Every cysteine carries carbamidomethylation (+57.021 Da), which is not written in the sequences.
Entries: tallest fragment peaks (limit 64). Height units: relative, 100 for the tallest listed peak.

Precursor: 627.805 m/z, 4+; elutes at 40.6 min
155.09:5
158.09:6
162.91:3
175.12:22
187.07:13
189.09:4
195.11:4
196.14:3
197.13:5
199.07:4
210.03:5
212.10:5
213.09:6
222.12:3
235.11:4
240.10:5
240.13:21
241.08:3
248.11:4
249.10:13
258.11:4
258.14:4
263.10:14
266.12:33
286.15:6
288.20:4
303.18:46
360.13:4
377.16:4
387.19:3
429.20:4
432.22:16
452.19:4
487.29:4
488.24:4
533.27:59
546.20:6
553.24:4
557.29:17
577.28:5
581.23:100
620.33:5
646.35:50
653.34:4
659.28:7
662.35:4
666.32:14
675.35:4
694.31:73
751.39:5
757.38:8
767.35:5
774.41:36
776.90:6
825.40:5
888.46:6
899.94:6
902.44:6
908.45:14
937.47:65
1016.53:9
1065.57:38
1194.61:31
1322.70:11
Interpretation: HQEGEIFDTEKEKYQLTEQR
Conf.: 99%
Runners-up: none close
Chemical formula: C108H166N30O39
Matched intensity: 81%
Precursor neutral mass: 2507.191 Da
Residues whose order the peaks leave open: H1-Q2, E3-G4, F7-D8, T9-E10
Peak assignments:
y1-NH3 158.09
y1 175.12
EG internal 187.07
FD-CO internal 235.11
QE-H2O internal 240.10
EK-H2O internal 240.13
b2-H2O 248.11
b2-NH3 249.10
QE internal 258.11
EK internal 258.14
FD internal 263.10
b2 266.12
y2-NH3 286.15
y2 303.18
b3-H2O 377.16
EKE internal 387.19
y3 432.22
b4 452.19
TEKE internal 488.24
y4 533.27
a5 553.24
b5 581.23
y5 646.35
y10-NH3 2+ 653.34
a6 666.32
b6 694.31
y6-NH3 757.38
y6 774.41
y12 2+ 776.90
y13-H2O 2+ 825.40
y7 937.47
y8 1065.57
y9 1194.61
y10 1322.70

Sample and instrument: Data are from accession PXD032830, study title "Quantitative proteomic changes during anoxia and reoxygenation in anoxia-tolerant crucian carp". Experimental condition: organism: Carassius carassius. Protease: trypsin. Instrument | Q Exactive.